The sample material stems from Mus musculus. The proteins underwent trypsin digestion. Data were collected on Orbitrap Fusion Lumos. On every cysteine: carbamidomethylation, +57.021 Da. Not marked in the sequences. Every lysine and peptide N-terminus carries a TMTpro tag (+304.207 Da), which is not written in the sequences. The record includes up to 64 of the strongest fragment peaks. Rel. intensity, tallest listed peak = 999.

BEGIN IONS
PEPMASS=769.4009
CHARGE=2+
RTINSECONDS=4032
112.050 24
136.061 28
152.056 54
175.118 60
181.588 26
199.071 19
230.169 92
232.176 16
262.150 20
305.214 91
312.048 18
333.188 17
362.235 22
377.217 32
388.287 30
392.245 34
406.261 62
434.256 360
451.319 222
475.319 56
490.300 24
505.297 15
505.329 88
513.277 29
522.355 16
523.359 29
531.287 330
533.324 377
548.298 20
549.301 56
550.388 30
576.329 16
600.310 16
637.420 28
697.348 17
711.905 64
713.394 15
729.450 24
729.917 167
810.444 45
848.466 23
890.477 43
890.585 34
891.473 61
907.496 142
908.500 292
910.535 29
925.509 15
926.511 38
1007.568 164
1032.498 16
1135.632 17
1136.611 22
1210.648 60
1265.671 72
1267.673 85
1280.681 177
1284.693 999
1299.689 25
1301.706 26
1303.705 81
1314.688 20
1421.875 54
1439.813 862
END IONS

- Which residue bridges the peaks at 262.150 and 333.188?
  Observed difference: 71.038. Matching residue: alanine (A). Residue mass: 71.037.

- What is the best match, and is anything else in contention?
  EVPPLS(ph)PTASR 0.99

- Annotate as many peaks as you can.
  [(175.118, "y(1)"), (262.150, "y(2)"), (333.188, "y(3)"), (531.287, "y(5)"), (434.256, "b(1)"), (533.324, "b(2)"), (513.277, "y(5)-H2O"), (600.310, "y(6)-H3PO4"), (713.394, "y(7)-H3PO4"), (810.444, "y(8)-H3PO4"), (907.496, "y(9)-H3PO4"), (406.261, "a(1)"), (505.329, "a(2)"), (305.214, "tag ion")]

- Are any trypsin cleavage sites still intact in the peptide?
  No, none.

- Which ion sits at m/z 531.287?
  That's y(5) at m/z 531.287, in other words the last 5 residues (PTASR), charge 1+.

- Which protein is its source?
  Zinc finger protein 777 (Zfp777, B9EKF4), residues 86 to 96.

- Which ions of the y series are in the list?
  y1, y2, y3 and y5.